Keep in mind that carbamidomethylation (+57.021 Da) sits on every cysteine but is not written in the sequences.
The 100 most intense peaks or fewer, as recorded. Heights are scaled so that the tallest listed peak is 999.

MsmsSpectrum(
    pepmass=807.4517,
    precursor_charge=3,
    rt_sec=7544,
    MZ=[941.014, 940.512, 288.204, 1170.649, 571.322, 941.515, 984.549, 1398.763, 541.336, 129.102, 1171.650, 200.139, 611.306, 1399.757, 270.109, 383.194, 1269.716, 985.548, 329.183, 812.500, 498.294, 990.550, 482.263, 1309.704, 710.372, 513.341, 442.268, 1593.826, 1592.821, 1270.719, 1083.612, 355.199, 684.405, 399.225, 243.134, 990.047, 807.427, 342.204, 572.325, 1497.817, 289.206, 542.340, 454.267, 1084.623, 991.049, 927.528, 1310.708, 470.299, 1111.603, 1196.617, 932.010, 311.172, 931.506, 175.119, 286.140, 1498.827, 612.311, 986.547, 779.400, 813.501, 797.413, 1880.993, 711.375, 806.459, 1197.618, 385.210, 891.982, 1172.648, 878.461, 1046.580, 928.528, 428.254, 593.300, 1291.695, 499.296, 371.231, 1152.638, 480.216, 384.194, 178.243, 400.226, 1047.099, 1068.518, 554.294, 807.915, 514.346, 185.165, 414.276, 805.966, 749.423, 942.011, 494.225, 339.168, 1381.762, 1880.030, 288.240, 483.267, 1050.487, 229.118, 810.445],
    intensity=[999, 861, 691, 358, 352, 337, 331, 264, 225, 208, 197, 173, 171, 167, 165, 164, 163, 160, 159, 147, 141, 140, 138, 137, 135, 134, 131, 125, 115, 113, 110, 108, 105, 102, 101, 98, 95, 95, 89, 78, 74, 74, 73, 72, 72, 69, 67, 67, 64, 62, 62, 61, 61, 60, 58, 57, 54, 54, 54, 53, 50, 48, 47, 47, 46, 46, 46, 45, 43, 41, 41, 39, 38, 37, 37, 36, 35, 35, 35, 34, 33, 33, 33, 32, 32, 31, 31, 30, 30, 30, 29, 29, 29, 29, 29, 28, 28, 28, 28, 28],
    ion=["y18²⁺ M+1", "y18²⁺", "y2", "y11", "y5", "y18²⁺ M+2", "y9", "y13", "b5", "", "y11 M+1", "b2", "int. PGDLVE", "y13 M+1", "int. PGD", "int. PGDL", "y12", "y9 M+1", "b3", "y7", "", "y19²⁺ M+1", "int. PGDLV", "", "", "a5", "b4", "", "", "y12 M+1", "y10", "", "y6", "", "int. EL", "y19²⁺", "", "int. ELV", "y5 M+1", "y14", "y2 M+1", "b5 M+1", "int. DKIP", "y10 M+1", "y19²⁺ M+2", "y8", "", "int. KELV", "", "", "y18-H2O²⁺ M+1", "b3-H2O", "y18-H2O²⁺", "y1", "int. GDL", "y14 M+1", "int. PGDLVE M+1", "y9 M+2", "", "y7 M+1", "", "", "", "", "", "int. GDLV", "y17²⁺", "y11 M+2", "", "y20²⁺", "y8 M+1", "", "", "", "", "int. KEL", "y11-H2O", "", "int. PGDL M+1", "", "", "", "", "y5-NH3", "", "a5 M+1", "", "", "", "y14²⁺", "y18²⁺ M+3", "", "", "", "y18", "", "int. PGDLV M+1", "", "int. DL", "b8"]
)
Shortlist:
- AKELVPGDLVEVSVGDKIPADLR (very strong)
Mods: none | Mass error: +0.4 ppm | Residues the ladder does not order: A1-K2, G7-D8, P19-D21

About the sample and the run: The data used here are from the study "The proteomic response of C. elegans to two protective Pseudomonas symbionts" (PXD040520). Organism: Caenorhabditis elegans. Recorded for this sample: material: whole body; genotype: wild type; treatment: Pseudomonas lurida MYb11; time: 12 h post L4 (young adult); medium: peptone-free medium plates. The digest was prepared with trypsin. Measured on Orbitrap Fusion Lumos (HCD).